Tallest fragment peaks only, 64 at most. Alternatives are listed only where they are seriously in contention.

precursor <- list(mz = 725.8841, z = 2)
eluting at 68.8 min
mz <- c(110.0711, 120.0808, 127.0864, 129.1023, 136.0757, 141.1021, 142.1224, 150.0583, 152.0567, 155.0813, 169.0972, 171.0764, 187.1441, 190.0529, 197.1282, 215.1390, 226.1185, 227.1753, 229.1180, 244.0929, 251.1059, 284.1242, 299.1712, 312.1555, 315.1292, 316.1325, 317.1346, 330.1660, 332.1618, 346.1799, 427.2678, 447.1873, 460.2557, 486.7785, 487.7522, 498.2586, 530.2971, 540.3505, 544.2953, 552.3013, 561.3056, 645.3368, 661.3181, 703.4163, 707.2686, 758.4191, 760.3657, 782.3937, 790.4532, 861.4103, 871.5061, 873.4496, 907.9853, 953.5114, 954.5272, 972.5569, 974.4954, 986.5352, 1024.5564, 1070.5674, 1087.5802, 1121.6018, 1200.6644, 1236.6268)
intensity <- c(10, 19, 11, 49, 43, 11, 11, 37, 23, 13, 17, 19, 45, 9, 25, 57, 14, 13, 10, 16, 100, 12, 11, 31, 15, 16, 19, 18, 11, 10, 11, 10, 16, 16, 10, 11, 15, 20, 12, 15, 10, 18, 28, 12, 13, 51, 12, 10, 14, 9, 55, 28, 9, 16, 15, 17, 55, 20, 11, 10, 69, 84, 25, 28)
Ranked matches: {"ITDPAYKGQILTM": "99%"}
Chemical formula: C65H107N15O20S; Precursor mass error: -0.1 ppm; Matched intensity: 61%; Bonds covered: 9 of 12; Residues the ladder does not order: I1-T2, K7-Q9
Marked peaks: y2 (251.11), y10 (1121.60), b10 (1087.58), b2 (215.14), b9 (974.50), a2 (187.14), immonium Y (136.08), y1 (150.06), b3-H2O (312.16), b6 (661.32), y11 (1236.63), b11 (1200.66), b2-H2O (197.13), int. PAYKGQ (645.34), b3 (330.17), int. PA (169.10), y8 (953.51), int. PAYK (460.26), y10-H2O 2+ (552.30), y7 (790.45), int. IL (227.18), int. DPA (284.12), b10 2+ (544.30), int. PA-CO (141.10), b5 (498.26), y9 (1024.56), int. PAY (332.16), int. KGQI (427.27), int. GQI (299.17), y10 2+ (561.31), int. DPAY (447.19), y3-H2O (346.18), b9 2+ (487.75)

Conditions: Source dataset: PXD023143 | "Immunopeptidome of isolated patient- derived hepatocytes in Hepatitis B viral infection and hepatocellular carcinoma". In terms of species, the sample is from Homo sapiens. The sample: extract: HLA-I bound peptides (immunoprecipitation). Note that the peptides were measured with no protease digestion. Instrument: Orbitrap Fusion Lumos, HCD.